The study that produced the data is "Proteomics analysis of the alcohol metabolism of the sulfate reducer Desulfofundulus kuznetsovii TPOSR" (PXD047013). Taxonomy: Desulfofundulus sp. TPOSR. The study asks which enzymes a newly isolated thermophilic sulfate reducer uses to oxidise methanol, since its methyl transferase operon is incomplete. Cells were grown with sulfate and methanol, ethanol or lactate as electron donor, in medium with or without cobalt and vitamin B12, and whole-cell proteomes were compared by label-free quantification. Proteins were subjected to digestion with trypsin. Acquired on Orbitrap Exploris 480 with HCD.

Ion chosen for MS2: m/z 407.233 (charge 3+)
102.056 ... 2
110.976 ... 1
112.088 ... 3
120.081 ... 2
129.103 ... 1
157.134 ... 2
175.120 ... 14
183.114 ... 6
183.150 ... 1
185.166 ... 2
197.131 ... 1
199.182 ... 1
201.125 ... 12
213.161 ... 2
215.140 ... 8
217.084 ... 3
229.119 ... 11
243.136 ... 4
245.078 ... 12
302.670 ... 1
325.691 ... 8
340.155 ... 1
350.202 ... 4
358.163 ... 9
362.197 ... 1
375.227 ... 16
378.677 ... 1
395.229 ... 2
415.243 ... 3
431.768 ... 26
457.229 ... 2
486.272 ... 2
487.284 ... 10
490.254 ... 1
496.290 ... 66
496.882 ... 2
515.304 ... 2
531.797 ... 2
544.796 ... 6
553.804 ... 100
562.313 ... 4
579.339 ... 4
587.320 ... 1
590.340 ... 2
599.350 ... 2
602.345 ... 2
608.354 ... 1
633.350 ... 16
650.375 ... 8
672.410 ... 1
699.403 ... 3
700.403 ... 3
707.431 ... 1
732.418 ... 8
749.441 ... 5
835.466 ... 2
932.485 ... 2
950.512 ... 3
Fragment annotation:
553.804: y9^2+
496.290: y8^2+
431.768: y7^2+
375.227: y6^2+
633.350: y5-NH3
175.120: y1
201.125: a2
245.078: internal-DE
229.119: b2
487.284: y8-H2O^2+
358.163: b3
650.375: y5
215.140: internal-EL-CO
325.691: y5^2+
732.418: y6-NH3
544.796: y9-H2O^2+
749.441: y6
562.313: y4-NH3
243.136: internal-EL
579.339: y4
217.084: internal-DE-CO
112.088: R-NH3 immonium
415.243: y3-NH3
213.161: internal-LV
185.166: internal-LV-CO
102.056: E immonium
120.081: F immonium
457.229: internal-DELV
340.155: b3-H2O
Match: LDELVAFTRR
Est. probability: 99%
Modified residues: none
Molecular formula: C54H90N16O16
Calculated mass: 1218.6721 Da
Backbone bonds with an ion: 7 of 9
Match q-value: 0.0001
Precursor neutral mass: 1218.677 Da
Residues the ladder does not order: F7-R9